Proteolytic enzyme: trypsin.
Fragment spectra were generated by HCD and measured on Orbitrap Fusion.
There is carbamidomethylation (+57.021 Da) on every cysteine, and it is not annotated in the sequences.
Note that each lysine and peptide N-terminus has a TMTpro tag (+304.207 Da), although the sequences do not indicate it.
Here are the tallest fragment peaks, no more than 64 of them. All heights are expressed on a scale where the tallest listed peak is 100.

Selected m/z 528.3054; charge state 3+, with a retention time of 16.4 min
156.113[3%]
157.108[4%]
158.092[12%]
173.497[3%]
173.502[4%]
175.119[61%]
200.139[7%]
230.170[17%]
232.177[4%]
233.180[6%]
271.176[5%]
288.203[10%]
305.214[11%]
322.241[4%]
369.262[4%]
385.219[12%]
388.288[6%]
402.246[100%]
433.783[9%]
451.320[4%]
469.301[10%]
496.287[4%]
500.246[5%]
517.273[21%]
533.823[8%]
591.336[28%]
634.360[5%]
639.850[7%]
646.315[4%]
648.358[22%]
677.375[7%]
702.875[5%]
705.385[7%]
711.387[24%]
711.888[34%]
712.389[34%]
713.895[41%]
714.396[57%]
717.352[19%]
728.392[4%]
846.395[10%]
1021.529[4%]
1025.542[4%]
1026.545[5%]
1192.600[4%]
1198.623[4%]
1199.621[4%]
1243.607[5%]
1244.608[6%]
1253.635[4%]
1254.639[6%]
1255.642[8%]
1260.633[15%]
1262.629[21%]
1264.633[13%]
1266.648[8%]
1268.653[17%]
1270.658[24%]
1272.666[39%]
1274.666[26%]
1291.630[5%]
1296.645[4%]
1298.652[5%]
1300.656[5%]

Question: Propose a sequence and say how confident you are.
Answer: KEAEDNLR
Chance of being right: 90%
Next best: KEAEDNIR (confidence 10%)

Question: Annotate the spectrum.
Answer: 157.108 [y1-H2O] | 158.092 [y1-NH3] | 175.119 [y1] | 271.176 [y2-NH3] | 288.203 [y2] | 305.214 [intact tag] | 369.262 [b1(2+)] | 385.219 [y3-NH3] | 402.246 [y3] | 433.783 [b2(2+)] | 469.301 [b3(2+)] | 500.246 [y4-NH3] | 517.273 [y4] | 533.823 [b4(2+)] | 591.336 [b5(2+)] | 639.850 [b6-NH3(2+)] | 646.315 [y5] | 648.358 [b6(2+)] | 717.352 [y6] | 846.395 [y7]

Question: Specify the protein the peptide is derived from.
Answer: Asparagine--tRNA ligase, cytoplasmic (Nars1, F1LPV0), residues 94 to 101 (not unique: other genes encoding it, 2).

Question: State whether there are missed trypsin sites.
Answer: missed=1; after K1.

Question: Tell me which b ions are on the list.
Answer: b1, b2, b3, b4, b5 and b6.

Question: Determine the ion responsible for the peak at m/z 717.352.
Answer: m/z 717.352: y6, the last 6 residues (AEDNLR), charge 1+.